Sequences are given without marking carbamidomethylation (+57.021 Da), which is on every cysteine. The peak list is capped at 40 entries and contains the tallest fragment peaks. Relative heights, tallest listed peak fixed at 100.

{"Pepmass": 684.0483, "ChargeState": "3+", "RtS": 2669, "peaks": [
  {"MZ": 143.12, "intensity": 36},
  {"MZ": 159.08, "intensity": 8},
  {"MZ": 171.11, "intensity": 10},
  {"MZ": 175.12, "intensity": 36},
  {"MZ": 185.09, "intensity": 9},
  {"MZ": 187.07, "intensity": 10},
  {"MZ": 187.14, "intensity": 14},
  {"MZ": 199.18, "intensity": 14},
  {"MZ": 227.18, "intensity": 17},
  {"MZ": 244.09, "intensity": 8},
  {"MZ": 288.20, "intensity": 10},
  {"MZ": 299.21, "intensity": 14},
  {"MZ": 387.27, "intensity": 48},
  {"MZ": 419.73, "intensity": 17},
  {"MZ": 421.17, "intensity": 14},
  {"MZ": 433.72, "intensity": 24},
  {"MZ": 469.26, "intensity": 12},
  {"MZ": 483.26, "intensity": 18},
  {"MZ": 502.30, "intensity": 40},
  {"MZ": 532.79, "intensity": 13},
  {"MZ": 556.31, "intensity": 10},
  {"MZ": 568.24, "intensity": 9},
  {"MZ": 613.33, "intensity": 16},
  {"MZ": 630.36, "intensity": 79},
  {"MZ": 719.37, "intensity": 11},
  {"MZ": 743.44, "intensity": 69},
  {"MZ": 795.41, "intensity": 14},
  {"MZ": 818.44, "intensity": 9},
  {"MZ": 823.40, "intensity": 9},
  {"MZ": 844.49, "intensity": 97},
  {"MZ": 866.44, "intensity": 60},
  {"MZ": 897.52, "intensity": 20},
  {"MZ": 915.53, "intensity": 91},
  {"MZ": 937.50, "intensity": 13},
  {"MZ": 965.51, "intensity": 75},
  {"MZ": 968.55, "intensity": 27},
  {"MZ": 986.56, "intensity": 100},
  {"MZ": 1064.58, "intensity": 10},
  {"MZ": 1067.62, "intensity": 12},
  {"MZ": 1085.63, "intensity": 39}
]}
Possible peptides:
#1 HLVSSASPSVVLSTKPADVR (confidence 60%)
Explained peaks: {"986.56": "y9", "965.51": "b10", "866.44": "b9", "1085.63": "y10", "175.12": "y1", "968.55": "y9-H2O", "433.72": "b9++", "483.26": "b10++", "532.79": "b11++", "1067.62": "y10-H2O", "1064.58": "b11"}

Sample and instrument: The sample was prepared from Sus scrofa domesticus. Sample details: material: decellularized heart extracellular matrix hydrogel. Peptides were generated by digestion with trypsin. Instrument: Q Exactive HF, HCD.